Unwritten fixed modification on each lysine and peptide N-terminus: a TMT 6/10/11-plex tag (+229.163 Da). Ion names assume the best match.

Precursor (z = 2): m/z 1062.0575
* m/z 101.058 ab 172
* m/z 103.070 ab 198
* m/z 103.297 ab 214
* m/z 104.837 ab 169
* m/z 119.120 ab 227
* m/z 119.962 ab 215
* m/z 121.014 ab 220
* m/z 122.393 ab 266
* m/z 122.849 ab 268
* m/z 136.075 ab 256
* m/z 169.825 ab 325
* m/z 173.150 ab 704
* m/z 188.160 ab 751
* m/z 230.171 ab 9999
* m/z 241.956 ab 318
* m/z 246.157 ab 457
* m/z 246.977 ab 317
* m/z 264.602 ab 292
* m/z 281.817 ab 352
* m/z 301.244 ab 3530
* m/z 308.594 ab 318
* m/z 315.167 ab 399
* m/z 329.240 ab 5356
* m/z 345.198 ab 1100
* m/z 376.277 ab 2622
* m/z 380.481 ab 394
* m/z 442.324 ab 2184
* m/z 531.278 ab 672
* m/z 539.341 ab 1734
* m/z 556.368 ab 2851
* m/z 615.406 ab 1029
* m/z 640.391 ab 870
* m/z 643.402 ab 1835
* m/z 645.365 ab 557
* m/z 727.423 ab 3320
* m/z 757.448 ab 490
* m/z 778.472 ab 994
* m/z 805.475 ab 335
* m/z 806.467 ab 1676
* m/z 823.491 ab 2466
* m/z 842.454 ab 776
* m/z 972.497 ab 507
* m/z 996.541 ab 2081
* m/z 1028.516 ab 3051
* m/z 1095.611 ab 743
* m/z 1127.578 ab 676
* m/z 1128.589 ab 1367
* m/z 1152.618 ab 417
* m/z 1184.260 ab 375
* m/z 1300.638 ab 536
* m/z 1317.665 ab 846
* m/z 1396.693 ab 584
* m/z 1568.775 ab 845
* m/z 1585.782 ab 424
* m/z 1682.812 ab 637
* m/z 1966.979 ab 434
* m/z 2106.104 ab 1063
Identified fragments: 376.28 y1, 539.34 y2, 640.39 y3, 727.42 y4, 842.45 y5, 1028.52 y7, 1127.58 y8, 1317.67 y9, 329.24 b1, 442.32 b2, 556.37 b3, 643.40 b4, 806.47 b5, 996.54 b6, 1095.61 b7, 1152.62 b8, 1396.69 b10, 1300.64 y9-NH3, 301.24 a1, 615.41 a4, 778.47 a5, 315.17 int. LNS, 136.08 immonium Y, 230.17 intact tag
Best candidate: VLNSYW[Trp->Kynurenin]VGEDSTYK
Certainty: 90%
Also possible: none close
Mods: oxidation to kynurenine on W6 | Chemical formula: C91[13C]8H149N19[15N]2O30 | Share of listed intensity explained: 73% | Cleavages seen: 13 of 13 | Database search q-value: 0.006 | From protein: Large ribosomal subunit protein eL15 (RPL15, E2QXF3) | Position in protein: 115-128 | Protein's organism: Canis lupus | Measured neutral mass: 2122.100 Da | Order not shown by the fragments: none

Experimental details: The biological material was derived from Canis lupus familiaris. The sample: strain: MDCK-II. The enzyme used for digestion was trypsin. Tandem mass spectra were obtained on Orbitrap Fusion Lumos.